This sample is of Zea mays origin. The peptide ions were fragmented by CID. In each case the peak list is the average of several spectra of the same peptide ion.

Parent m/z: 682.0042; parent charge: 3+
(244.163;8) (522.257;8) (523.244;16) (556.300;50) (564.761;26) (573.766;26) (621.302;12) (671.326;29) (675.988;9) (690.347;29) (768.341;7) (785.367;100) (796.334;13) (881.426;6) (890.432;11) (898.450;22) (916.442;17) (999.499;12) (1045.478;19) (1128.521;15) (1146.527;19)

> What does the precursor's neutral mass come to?
2042.991 Da = 3 × (m/z − 1.00728).

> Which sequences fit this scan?
YTTRPAPEETINDPTNPK, probability 0.99

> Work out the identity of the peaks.
244.163 y2, 522.257 b4, 523.244 b9 2+, 556.300 y5, 573.766 b10 2+, 621.302 b11-H2O 2+, 671.326 y6, 675.988 prec-H2O 3+, 690.347 b6, 768.341 y7-NH3, 785.367 y7, 881.426 y8-NH3, 890.432 y16 2+, 898.450 y8, 916.442 b8, 999.499 y9, 1045.478 b9, 1146.527 b10